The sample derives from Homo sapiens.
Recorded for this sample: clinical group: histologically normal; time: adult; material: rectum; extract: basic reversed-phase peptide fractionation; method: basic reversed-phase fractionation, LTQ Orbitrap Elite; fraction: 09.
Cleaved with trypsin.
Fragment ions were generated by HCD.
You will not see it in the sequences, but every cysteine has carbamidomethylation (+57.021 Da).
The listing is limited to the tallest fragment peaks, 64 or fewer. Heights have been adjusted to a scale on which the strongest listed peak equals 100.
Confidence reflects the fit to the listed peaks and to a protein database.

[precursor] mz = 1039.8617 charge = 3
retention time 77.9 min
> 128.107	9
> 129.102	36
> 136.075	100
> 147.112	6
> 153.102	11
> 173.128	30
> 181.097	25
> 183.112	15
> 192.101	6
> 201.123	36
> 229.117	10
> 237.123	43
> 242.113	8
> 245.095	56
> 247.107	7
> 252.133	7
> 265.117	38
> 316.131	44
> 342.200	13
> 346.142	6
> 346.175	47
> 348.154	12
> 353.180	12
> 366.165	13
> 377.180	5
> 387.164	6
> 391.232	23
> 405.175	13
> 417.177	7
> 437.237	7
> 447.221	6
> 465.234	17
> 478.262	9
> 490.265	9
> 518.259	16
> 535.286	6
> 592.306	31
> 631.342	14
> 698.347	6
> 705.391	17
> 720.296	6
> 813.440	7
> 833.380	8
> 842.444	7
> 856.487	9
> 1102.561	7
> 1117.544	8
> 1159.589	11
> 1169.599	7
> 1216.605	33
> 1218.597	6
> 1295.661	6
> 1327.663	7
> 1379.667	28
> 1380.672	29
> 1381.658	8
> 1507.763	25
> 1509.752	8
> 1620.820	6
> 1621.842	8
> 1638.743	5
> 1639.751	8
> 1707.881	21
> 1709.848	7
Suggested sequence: VTYTPM[Oxidation]APGSYLISIKYGGPYHIGGSPFK - very high
PTMs: oxidation on M6
Chemical formula: C147H217N33O40S
Error: -1.6 ppm
Protein match: Filamin-A (FLNA, P21333)
Order not shown by the fragments: Y3-T4, P5-A7, P8-I13, S14-I15, P20-Y21, P27-F28
Explained peaks: 136.075 imm Y, 245.095 int. PM[Oxidation], 346.175 b3-H2O, 316.131 int. PM[Oxidation]A, 237.123 int. TY-CO, 265.117 int. TY, 129.102 y1-H2O, 201.123 b2, 1216.605 y12, 592.306 y6, 173.128 a2, 1380.672 y13 13C, 1379.667 y13, 1507.763 y14, 391.232 y3, 1707.881 y16, 705.391 y7, 465.234 b4, 518.259 y5-NH3, 183.112 b2-H2O, 631.342 int. PGSYLI, 366.165 int. TYT, 405.175 int. PGSY, 348.154 int. TYT-H2O, 1159.589 y11, 478.262 y4, 242.113 int. PGS, 1509.752 y28^2+, 1102.561 y10, 842.444 y8, 1169.599 y22^2+, 417.177 int. TPM[Oxidation]A, 437.237 a4, 247.107 int. TY-H2O, 447.221 b4-H2O, 147.112 y1, 535.286 y5, 346.142 int. TPM[Oxidation]